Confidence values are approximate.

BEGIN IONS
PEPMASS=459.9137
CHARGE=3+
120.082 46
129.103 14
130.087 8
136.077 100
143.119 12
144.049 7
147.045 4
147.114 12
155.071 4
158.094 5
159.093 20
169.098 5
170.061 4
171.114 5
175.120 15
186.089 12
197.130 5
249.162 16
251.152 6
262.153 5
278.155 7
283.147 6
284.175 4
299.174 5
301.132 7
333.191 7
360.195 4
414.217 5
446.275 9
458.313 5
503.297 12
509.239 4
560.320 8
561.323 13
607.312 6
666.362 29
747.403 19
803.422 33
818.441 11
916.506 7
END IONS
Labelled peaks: 175.120 [y1 +R]; 262.153 [y2 +S]; 503.297 [y4 +LQ]; 666.362 [y5 +Y]; 803.422 [y6 +H]; 916.506 [y7 +L]; 158.094 [y1-NH3]; 249.162 [a2]; 143.119 [int. LG-CO]; 171.114 [int. LG]; 186.089 [int. GQ]; 251.152 [int. LH]; 299.174 [int. LGQ]; 301.132 [int. HY]; 414.217 [int. LHY]; 136.077 [Y immonium]
Call: YLGQLHYLQSR
Probability correct: 99%
Mods: none; Calculated monoisotopic mass: 1376.7201 Da; Precursor mass error: -0.6 ppm; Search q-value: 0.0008; Species: Homo sapiens; Measured neutral mass: 1376.719 Da

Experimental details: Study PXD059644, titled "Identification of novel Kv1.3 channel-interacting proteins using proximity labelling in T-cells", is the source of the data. Species of origin: Homo sapiens. Sample conditions: strain: Jurkat clone E6-1; material: cells; medium: RPMI-1640 with 10% FBS. The digesting enzyme was trypsin. Instrument of acquisition: Q Exactive. Fragment peaks have been charge-reduced to 1+ wherever their charge could be determined.